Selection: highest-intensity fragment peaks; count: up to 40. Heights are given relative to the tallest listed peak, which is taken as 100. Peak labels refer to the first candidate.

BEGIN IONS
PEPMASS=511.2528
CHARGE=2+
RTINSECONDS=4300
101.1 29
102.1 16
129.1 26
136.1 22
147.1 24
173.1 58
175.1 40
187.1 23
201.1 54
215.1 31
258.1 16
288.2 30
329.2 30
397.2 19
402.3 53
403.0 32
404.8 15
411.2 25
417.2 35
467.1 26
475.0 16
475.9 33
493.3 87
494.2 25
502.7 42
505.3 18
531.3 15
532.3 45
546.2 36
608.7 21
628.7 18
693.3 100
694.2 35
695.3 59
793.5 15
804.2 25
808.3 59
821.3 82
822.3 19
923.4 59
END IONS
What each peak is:
m/z 175.1: y1
m/z 288.2: y2
m/z 417.2: y3
m/z 546.2: y4
m/z 693.3: y5
m/z 821.3: y6
m/z 411.2: y6 2+
m/z 475.9: y7 2+
m/z 201.1: b2
m/z 329.2: b3
m/z 173.1: a2
m/z 694.2: y5 iso1
m/z 822.3: y6 iso1
Likeliest peptide: AEQFEELR, probability 0.99
Modified residues: none
Calculated mass: 1020.4876 Da
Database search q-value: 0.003
Protein's organism: Mus musculus
Stretches of unproven order: none

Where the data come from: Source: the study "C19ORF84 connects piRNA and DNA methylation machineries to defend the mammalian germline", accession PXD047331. Organism(s): Mus musculus. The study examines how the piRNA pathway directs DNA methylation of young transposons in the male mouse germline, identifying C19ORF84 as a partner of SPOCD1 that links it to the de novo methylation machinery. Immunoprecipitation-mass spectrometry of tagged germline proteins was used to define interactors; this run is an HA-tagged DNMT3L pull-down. For digestion, trypsin was used. Instrument = Orbitrap Fusion Lumos; fragmentation = HCD. Fragment m/z values are accurate only to about 0.5.